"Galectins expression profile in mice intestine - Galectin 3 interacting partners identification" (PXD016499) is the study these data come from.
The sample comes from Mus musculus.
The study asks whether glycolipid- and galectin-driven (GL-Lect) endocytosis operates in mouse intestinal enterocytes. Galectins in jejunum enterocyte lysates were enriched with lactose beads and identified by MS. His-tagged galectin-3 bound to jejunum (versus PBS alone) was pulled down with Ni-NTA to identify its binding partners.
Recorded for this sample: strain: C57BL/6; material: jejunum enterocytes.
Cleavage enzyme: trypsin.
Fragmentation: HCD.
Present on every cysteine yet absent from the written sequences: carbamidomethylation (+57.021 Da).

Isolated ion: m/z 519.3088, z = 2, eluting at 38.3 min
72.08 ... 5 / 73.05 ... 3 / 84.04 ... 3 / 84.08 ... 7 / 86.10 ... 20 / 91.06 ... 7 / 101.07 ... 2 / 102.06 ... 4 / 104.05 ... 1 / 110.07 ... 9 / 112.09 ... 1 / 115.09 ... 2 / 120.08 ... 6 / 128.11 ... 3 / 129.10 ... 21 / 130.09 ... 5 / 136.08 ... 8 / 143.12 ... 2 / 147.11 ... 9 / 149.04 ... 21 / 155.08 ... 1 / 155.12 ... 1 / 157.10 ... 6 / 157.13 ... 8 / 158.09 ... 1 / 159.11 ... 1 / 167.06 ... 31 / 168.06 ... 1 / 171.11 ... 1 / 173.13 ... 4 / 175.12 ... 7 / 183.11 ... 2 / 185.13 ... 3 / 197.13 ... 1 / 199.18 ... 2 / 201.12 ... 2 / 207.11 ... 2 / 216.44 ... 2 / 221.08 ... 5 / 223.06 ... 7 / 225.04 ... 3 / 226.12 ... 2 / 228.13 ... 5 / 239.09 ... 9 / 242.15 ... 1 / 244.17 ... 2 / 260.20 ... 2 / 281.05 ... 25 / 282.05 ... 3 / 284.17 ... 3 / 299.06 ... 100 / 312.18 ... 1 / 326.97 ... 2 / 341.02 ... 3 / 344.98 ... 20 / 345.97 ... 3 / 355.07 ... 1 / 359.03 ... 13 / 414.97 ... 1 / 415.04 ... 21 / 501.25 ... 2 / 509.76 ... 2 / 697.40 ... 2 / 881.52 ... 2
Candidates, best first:
#1 K(+42.01)GLNSLVHK [0.35]
#2 (+42.01)-KGLNSLVHK [0.05]
The peaks do not settle the modification site.
Observed mass: 1036.603 Da
Explained peaks (best match): 129.10 is y1-H2O | 86.10 is immonium L/I | 110.07 is immonium H | 147.11 is y1 | 84.08 is immonium K-NH3 | 130.09 is y1-NH3 | 72.08 is immonium V | 228.13 is b2 | 284.17 is y2 | 697.40 is y6 | 143.12 is a1